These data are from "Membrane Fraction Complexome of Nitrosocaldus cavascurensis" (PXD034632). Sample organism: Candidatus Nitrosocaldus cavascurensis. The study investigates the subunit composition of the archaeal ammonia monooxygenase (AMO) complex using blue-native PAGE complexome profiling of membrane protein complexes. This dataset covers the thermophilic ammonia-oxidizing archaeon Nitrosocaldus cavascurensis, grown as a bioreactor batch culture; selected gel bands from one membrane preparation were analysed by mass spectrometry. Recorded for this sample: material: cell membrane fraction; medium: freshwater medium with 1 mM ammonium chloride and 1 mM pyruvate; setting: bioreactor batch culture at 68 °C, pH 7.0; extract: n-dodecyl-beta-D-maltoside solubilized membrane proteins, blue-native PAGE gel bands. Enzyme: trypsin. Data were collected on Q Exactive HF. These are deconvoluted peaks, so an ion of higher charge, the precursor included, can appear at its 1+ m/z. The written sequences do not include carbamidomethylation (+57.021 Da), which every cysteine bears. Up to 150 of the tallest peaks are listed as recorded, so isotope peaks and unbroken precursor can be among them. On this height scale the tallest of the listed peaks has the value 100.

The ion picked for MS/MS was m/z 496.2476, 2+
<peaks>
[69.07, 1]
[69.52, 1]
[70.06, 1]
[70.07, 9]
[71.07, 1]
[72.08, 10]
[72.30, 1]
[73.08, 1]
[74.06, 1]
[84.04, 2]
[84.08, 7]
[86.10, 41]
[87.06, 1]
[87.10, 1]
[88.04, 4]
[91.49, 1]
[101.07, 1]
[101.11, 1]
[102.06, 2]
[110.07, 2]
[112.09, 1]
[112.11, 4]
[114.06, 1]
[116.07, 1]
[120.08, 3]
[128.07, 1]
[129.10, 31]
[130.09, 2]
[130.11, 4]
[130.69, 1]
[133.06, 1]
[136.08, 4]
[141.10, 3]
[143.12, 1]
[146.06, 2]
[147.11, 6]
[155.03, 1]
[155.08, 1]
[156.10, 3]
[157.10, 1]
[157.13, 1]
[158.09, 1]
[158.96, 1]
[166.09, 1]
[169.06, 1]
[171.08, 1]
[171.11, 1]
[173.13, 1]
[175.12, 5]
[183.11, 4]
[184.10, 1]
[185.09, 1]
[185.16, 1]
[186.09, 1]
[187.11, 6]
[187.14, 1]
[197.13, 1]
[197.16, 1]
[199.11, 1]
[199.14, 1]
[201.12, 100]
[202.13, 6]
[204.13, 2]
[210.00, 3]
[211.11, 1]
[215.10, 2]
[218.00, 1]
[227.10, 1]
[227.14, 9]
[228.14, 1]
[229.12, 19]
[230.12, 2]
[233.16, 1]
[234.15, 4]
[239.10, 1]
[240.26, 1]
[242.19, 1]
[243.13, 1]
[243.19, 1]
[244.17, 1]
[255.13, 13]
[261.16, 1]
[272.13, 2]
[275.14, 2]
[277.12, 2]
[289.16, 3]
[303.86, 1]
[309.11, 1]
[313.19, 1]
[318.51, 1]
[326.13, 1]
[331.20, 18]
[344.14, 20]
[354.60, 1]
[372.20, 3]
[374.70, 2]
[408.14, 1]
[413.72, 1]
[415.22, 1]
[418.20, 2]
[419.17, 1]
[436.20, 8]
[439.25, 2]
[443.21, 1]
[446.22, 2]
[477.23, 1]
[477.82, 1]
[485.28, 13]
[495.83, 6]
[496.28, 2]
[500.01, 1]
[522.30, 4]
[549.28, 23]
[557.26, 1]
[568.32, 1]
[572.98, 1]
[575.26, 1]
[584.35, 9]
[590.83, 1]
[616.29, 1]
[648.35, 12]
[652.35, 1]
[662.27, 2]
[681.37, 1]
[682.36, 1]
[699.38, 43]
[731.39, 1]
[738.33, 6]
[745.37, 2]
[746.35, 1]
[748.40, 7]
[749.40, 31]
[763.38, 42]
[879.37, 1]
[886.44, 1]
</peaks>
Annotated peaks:
- y1, 175.12
- y2, 289.16
- y3, 436.20
- y4, 549.28
- y4^2+, 275.14
- y5, 648.35
- y6, 763.38
- b2, 229.12
- b3, 344.14
- b4, 443.21
- y1-NH3, 158.09
- y2-NH3, 272.13
- y3-CH4SO, 372.20
- y3-NH3, 419.17
- y4-CH4SO, 485.28
- y5-CH4SO, 584.35
- y6-CH4SO, 699.38
- y6-H2O, 745.37
- y6-NH3, 746.35
- b2-H2O, 211.11
- b3-H2O, 326.13
- a1, 88.04
- a2, 201.12
- a4, 415.22
- internal DV-CO, 187.11
- internal DV, 215.10
- imm. V, 72.08
- imm. L/I, 86.10
- imm. N, 87.06
- imm. R-NH3, 112.09
- imm. V isotope, 73.08
- imm. L/I isotope, 87.10
- a2 isotope, 202.13
- b2 isotope, 230.12
Candidate peptides:
1. DIDVLM[Oxidation]NR (secure)
Elemental formula: C40H70N12O15S; Calculated mass: 990.4804 Da; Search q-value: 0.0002; Organism: Candidatus Nitrosocaldus; Observed mass: 990.481 Da